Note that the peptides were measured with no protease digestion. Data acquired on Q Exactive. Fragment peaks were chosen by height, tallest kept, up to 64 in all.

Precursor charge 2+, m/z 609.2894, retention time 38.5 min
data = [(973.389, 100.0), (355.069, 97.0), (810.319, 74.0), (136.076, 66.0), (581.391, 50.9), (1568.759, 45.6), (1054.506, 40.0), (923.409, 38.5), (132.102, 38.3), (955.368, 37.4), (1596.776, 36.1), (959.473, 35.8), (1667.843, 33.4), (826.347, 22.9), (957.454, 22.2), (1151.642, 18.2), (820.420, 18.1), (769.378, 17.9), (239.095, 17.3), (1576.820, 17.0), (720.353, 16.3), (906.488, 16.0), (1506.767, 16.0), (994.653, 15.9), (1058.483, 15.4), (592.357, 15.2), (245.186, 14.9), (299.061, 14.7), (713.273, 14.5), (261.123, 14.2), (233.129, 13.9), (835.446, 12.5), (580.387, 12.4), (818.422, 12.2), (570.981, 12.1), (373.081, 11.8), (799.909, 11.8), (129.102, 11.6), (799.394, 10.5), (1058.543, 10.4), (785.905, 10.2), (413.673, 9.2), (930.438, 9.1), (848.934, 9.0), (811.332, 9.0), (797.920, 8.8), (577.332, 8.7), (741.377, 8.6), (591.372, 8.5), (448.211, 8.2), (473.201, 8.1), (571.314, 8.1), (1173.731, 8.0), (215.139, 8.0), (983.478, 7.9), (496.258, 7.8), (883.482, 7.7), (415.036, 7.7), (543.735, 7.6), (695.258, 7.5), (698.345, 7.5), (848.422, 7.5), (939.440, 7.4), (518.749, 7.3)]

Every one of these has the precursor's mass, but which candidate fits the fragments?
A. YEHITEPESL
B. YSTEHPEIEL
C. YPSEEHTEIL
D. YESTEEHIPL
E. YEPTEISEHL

(C)
Matched ions (b and y): 3 for A, 3 for B, 8 for C, 3 for D and 3 for E.

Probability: 0.99
Annotated peaks: 132.102 -> y1; 136.076 -> immonium Y; 233.129 -> a2; 245.186 -> y2; 261.123 -> b2; 413.673 -> b7-18^2+; 518.749 -> y9-18^2+; 543.735 -> b9^2+; 741.377 -> y6; 939.440 -> y8-18; 957.454 -> y8; 973.389 -> b8; 1054.506 -> y9